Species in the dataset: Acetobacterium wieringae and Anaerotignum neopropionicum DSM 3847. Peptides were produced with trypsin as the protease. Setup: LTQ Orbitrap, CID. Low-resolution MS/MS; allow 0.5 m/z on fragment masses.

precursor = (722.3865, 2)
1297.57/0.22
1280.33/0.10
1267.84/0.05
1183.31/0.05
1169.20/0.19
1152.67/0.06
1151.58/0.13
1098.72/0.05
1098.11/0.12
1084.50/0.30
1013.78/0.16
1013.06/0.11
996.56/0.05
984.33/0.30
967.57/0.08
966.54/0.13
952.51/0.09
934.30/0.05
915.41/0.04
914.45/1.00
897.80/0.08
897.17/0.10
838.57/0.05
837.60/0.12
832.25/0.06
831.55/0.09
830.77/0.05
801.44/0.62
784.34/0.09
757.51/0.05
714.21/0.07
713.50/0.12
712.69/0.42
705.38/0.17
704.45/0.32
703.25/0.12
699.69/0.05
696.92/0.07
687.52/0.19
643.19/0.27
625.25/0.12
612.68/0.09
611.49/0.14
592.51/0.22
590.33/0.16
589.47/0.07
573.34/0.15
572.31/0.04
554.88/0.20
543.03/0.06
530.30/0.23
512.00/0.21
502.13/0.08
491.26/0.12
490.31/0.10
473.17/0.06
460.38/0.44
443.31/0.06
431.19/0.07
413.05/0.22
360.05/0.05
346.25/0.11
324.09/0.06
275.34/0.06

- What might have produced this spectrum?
  EMVAVLNNINAQK
Probability: 99%

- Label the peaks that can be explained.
  275.34 (y2 +QK); 346.25 (y3 +A); 460.38 (y4 +N); 573.34 (y5 +I); 687.52 (y6 +N); 801.44 (y7 +N); 914.45 (y8 +L); 1013.78 (y9 +V); 1084.50 (y10 +A); 543.03 (y10²⁺); 592.51 (y11²⁺ +V); 360.05 (b3 +EMV); 431.19 (b4 +A); 530.30 (b5 +V); 643.19 (b6 +L); 757.51 (b7 +N); 984.33 (b9 +NI); 1098.72 (b10 +N); 1297.57 (b12 +AQ); 443.31 (y4-NH3); 784.34 (y7-NH3); 996.56 (y9-NH3); 413.05 (b4-H2O); 625.25 (b6-H2O); 966.54 (b9-H2O); 1151.58 (b11-H2O); 502.13 (a5); 915.41 (y8 iso1)

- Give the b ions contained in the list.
  b3, b4, b5, b6, b7, b9, b10 and b12.